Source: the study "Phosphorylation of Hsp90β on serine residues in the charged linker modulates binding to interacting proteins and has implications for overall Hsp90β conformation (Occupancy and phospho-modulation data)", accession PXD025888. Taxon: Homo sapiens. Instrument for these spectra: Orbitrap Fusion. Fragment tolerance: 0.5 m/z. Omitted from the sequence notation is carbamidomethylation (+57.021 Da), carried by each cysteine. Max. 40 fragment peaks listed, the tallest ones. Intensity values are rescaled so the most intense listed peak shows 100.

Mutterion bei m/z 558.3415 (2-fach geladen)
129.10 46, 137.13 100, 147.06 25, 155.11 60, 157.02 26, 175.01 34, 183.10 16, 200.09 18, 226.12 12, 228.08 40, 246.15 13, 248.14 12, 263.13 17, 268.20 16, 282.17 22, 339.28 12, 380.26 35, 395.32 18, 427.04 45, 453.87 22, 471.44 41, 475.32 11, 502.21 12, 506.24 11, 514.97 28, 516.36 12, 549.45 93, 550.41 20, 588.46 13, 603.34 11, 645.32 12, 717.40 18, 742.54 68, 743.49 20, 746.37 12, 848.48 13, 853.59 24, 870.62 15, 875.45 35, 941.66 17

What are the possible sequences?
SSAQGK(+8.01)PLALK(+8.01)
Chance of being right: 99%
Close rivals: none close

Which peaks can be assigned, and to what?
y1-H2O 137.13
a2 147.06
y1 155.11
b2-H2O 157.02
b2 175.01
b3-H2O 228.08
b3 246.15
y2 268.20
y3 339.28
y9^2 471.44
y10^2 514.97
y7 742.54
y7 M+1 743.49
b9 848.48
y8-NH3 853.59
y8 870.62
y9 941.66

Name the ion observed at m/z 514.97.
Ion: y10^2. m/z: 514.97. Corresponds to the last 10 residues (SAQGKPLALK), charge 2+.

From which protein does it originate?
Ran GTPase-activating protein 1 (RANGAP1, P46060), residues 173 to 183.

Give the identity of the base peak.
The peak at m/z 137.13 is assigned to y1-H2O, which represents the last residue (K), charge 1+ after loss of water.